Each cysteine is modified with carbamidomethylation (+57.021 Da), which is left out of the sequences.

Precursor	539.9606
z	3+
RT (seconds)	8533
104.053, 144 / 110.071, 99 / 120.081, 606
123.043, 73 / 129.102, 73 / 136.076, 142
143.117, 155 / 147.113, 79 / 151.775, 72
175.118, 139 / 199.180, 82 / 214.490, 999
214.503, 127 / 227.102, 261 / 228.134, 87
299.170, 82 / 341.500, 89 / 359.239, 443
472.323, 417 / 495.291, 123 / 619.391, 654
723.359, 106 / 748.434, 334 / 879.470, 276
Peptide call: QGIITPEMEFIAIR - toss-up, 50%; QGIITPEMEFIALR - toss-up, 50%
Observed mass: 1616.860 Da
Assignments, taking the likeliest candidate: 175.118 (y1), 359.239 (y3), 472.323 (y4), 619.391 (y5), 748.434 (y6), 879.470 (y7), 299.170 (b3), 495.291 (b5-18), 227.102 (internal PE), 104.053 (M immonium), 120.081 (F immonium)

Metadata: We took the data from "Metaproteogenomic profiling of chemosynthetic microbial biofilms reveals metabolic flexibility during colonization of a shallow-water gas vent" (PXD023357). The sample: organism: microbial mat metagenome (Epsilon- and Gammaproteobacteria); material: filamentous microbial biofilm; setting: shallow-water marine gas vent, about 3 m depth; extract: total protein, Laemmli buffer and urea, in-gel trypsin digest; method: label-free nanoLC-MS/MS, C18, Q Exactive HF, data-dependent acquisition. Proteins were digested with trypsin.